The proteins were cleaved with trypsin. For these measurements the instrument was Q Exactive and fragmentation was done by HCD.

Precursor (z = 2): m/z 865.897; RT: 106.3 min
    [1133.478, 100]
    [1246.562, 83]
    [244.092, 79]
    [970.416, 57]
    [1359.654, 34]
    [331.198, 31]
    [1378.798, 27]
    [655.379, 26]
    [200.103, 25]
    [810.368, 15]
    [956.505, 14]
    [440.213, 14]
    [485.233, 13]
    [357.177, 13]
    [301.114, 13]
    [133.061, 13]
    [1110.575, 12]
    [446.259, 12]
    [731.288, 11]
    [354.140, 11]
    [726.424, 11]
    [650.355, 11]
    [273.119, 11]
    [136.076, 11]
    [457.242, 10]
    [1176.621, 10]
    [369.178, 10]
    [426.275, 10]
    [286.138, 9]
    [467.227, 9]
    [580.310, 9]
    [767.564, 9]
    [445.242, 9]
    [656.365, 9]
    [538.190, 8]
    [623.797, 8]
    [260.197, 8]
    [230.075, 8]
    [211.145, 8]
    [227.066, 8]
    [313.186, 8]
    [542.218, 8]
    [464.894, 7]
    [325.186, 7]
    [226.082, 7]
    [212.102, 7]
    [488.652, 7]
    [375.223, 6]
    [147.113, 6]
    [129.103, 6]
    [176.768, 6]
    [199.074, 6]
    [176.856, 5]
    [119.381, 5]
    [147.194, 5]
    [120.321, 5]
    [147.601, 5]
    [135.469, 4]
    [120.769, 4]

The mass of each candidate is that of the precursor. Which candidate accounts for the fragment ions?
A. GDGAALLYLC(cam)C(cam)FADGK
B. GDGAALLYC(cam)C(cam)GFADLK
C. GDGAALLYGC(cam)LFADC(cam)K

GDGAALLYC(cam)C(cam)GFADLK, labeled B.

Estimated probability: 99%
Explained peaks: 129.10 is y1-18 | 136.08 is Imm-Y | 147.11 is y1 | 200.10 is internal GAA | 230.08 is b3 | 260.20 is y2 | 273.12 is a4 | 301.11 is b4 | 313.19 is internal GAAL | 354.14 is b5-18 | 375.22 is y3 | 446.26 is y4 | 457.24 is a6 | 467.23 is b6-18 | 485.23 is b6 | 580.31 is b7-18 | 650.36 is y6 | 810.37 is y7 | 970.42 is y8 | 1133.48 is y9 | 1246.56 is y10 | 1359.65 is y11
Likely interfering peptide: DQLQTFSEEHPVLLTEAPLNPSK/3 at m/z 865.11, with 244.09 is b2 | 331.20 is y3 | 357.18 is b3 | 445.24 is y4 | 655.38 is y6 | 956.51 is y9 | 1378.80 is y13